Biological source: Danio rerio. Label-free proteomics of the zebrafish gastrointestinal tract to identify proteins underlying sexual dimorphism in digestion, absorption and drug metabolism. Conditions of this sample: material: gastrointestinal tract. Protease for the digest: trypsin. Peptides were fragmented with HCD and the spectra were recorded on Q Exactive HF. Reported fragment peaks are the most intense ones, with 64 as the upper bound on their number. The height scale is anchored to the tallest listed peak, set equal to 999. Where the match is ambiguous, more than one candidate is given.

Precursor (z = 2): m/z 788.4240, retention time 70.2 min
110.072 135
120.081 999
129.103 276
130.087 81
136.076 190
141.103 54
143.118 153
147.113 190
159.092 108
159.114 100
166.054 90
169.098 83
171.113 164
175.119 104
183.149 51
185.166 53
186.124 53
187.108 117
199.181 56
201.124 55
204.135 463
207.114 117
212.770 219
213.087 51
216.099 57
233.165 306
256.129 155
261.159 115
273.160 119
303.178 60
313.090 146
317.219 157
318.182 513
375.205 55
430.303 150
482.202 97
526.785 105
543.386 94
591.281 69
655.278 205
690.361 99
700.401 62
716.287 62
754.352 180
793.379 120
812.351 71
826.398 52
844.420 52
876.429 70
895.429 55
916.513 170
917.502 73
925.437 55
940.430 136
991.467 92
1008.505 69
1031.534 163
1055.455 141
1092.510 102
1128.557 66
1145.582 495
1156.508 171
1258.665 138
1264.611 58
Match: GIFINDSNGDILIGK
P(correct): 99%
Formula: C70H114N18O23 | Calculated mass: 1574.8304 Da | Precursor mass error: +1.9 ppm | Matched intensity: 54% | Backbone bonds with an ion: 10 of 14 | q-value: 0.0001 | Taxon: Danio rerio | Measured neutral mass: 1574.833 Da
Peak labels:
m/z 147.11: y1
m/z 204.14: y2
m/z 317.22: y3
m/z 430.30: y4
m/z 543.39: y5
m/z 916.51: y9
m/z 1031.53: y10
m/z 1145.58: y11
m/z 1258.67: y12
m/z 171.11: b2
m/z 318.18: b3
m/z 129.10: y1-H2O
m/z 130.09: y1-NH3
m/z 186.12: y2-H2O
m/z 187.11: y2-NH3
m/z 1128.56: y11-NH3
m/z 143.12: a2
m/z 233.17: IF-CO internal
m/z 261.16: IF internal
m/z 375.21: FIN internal
m/z 120.08: immonium F